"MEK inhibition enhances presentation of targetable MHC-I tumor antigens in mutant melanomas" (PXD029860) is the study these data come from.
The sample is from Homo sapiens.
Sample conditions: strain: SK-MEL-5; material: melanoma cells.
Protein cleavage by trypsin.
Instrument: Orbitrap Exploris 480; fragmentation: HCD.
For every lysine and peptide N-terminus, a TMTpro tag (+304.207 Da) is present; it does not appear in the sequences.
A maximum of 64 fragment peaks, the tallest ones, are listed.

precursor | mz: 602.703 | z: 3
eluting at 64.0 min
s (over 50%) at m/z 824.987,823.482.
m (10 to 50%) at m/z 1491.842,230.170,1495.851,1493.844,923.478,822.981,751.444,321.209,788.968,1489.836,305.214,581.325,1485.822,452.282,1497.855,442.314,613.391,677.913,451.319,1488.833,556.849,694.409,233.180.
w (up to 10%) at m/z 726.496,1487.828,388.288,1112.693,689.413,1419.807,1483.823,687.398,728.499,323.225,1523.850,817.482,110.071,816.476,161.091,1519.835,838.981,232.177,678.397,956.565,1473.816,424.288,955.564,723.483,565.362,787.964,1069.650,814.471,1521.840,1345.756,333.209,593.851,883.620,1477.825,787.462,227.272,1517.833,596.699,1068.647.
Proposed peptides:
* FELGGDKK (0.99)
Mods: only the fixed ones
Theoretical neutral mass: 1805.0869 Da
Share of listed intensity explained: 22%
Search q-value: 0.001
Measured neutral mass: 1805.087 Da
Termini: one end was not made by the enzyme
Peak labels: 451.319 y1 | 883.620 y2 | 442.314 y2++ | 1112.693 y5 | 556.849 y5++ | 613.391 y6++ | 677.913 y7++ | 452.282 b1 | 581.325 b2 | 694.409 b3 | 923.478 b6 | 678.397 b7++ | 424.288 a1 | 596.699 parent-H2O+++ | 305.214 cleaved tag